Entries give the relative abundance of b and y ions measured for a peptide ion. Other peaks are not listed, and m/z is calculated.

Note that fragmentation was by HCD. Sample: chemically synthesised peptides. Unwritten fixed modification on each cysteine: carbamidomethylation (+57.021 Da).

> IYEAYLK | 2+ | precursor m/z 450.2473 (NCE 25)
[
147.113  4.3 (y1)
260.197  7.2 (y2)
277.155  18.3 (b2)
393.705  4.1 (y6(2+))
406.197  1.6 (b3)
423.260  6.0 (y3)
477.234  4.1 (b4)
494.297  16.4 (y4)
623.340  92.9 (y5)
640.298  2.7 (b5)
786.403  100.0 (y6)
]

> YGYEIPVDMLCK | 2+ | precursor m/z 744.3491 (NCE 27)
[
147.113  0.8 (y1)
221.092  6.7 (b2)
307.143  5.1 (y2)
384.155  9.3 (b3)
420.228  3.1 (y3)
431.712  2.2 (y7(2+))
488.254  1.3 (y8(2+))
513.198  25.4 (b4)
551.268  3.8 (y4)
626.282  7.9 (b5)
634.307  0.7 (y10(2+))
666.295  4.0 (y5)
723.335  0.4 (b6)
765.363  1.5 (y6)
822.403  0.3 (b7)
862.416  100.0 (y7)
937.430  0.2 (b8)
975.500  13.4 (y8)
1068.471  0.3 (b9)
1104.543  8.2 (y9)
1267.606  1.8 (y10)
1324.628  3.3 (y11)
]

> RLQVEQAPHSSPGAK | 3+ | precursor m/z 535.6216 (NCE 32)
[
147.113  38.4 (y1)
199.629  1.3 (b3(2+))
218.150  10.0 (y2)
249.163  1.9 (b4(2+))
270.192  2.9 (b2)
275.171  3.8 (y3)
313.685  18.0 (b5(2+))
342.177  33.4 (y7(2+))
372.224  27.5 (y4)
377.714  12.2 (b6(2+))
390.704  100.0 (y8(2+))
398.251  18.0 (b3)
413.233  11.2 (b7(2+))
426.222  8.5 (y9(2+))
459.256  12.8 (y5)
461.759  0.9 (b8(2+))
490.251  4.6 (y10(2+))
497.319  31.1 (b4)
530.288  71.9 (b9(2+))
546.288  52.8 (y6)
554.773  1.1 (y11(2+))
573.804  21.1 (b10(2+))
604.307  1.6 (y12(2+))
617.320  27.8 (b11(2+))
626.362  57.7 (b5)
665.847  1.8 (b12(2+))
668.336  0.5 (y13(2+))
683.347  29.3 (y7)
694.357  53.4 (b13(2+))
724.878  1.4 (y14(2+))
729.876  33.8 (b14(2+))
754.421  45.4 (b6)
780.400  64.6 (y8)
825.458  71.6 (b7)
851.437  7.7 (y9)
922.510  2.1 (b8)
979.496  2.1 (y10)
1059.569  3.1 (b9)
1108.538  1.0 (y11)
1146.601  1.2 (b10)
1207.607  0.6 (y12)
1233.633  1.3 (b11)
]

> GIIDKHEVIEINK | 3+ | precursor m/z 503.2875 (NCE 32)
[
147.113  16.2 (y1)
171.113  29.0 (b2)
261.156  33.8 (y2)
284.197  2.7 (b3)
308.687  1.6 (y5(2+))
332.692  3.3 (b6(2+))
358.221  1.3 (y6(2+))
374.240  17.9 (y3)
397.214  15.0 (b7(2+))
399.224  1.7 (b4)
446.748  9.3 (b8(2+))
491.272  33.2 (y8(2+))
503.282  100.0 (y4)
555.319  29.5 (y9(2+))
567.811  6.5 (b10(2+))
612.833  44.5 (y10(2+))
616.366  28.2 (y5)
664.378  2.2 (b6)
669.375  95.5 (y11(2+))
681.375  1.0 (b12(2+))
715.435  15.1 (y6)
793.420  24.3 (b7)
844.477  18.5 (y7)
892.489  5.1 (b8)
981.536  21.8 (y8)
1005.573  1.4 (b9)
1134.615  1.9 (b10)
]

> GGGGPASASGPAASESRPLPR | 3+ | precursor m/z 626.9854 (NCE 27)
[
115.050  1.3 (b2)
175.119  1.5 (y1)
229.093  10.1 (b4)
326.146  2.7 (b5)
363.224  4.7 (y6(2+))
397.183  15.2 (b6)
484.215  8.8 (b7)
555.252  8.3 (b8)
590.825  20.3 (y11(2+))
619.336  44.8 (y12(2+))
662.852  91.5 (y13(2+))
698.371  100.0 (y14(2+))
741.887  82.3 (y15(2+))
777.405  26.3 (y16(2+))
825.932  34.5 (y17(2+))
854.442  2.5 (y18(2+))
]

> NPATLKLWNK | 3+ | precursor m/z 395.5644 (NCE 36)
[
147.113  45.2 (y1)
212.103  6.6 (b2)
261.156  97.9 (y2)
280.663  5.1 (y4(2+))
283.140  4.2 (b3)
344.711  19.9 (y5(2+))
401.253  18.7 (y6(2+))
447.235  100.0 (y3)
451.777  4.3 (y7(2+))
487.295  4.8 (y8(2+))
560.319  81.2 (y4)
688.414  35.2 (y5)
801.498  13.7 (y6)
902.546  5.2 (y7)
973.583  3.4 (y8)
]

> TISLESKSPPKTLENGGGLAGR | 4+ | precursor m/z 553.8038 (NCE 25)
[
175.119  1.8 (y1)
208.634  1.6 (y4(2+))
215.139  18.9 (b2)
232.140  1.5 (y2)
237.145  1.1 (y5(2+))
302.171  1.9 (b3)
303.178  14.7 (y3)
416.262  3.5 (y4)
456.253  1.5 (y14(3+))
473.283  5.3 (y5)
530.305  4.4 (y6)
544.298  1.6 (b5)
556.972  2.9 (y17(3+))
561.637  2.0 (b16(3+))
587.326  6.0 (y7)
599.987  3.7 (y18(3+))
635.349  3.4 (y13(2+))
635.356  3.4 (b12(2+))
637.681  3.0 (y19(3+))
661.025  15.5 (b20(3+))
666.692  100.0 (y20(3+))
683.875  7.0 (y14(2+))
704.387  5.1 (y21(3+))
727.392  4.1 (y15(2+))
898.973  3.9 (b18(2+))
899.476  3.5 (y18(2+))
]

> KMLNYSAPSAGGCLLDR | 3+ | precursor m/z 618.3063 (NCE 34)
[
175.119  100.0 (y1)
290.146  12.6 (y2)
338.676  7.2 (y5(2+))
403.230  13.8 (y3)
516.314  15.1 (y4)
523.258  13.5 (y10(2+))
676.345  14.1 (y5)
733.366  17.8 (y6)
790.388  45.9 (y7)
808.402  27.6 (b7)
861.425  18.8 (y8)
948.457  31.6 (y9)
1045.510  11.6 (y10)
]

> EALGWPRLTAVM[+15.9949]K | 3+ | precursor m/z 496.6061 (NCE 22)
[
147.113  1.0 (y1)
201.087  5.2 (b2)
294.148  0.9 (y2)
314.171  1.0 (b3)
393.217  0.5 (y3)
417.747  1.6 (y7(2+))
464.254  1.7 (y4)
466.273  100.0 (y8(2+))
557.272  0.4 (b5)
559.313  19.2 (y9(2+))
565.301  1.1 (y5)
587.824  70.9 (y10(2+))
644.366  25.8 (y11(2+))
678.385  0.7 (y6)
679.884  3.6 (y12(2+))
]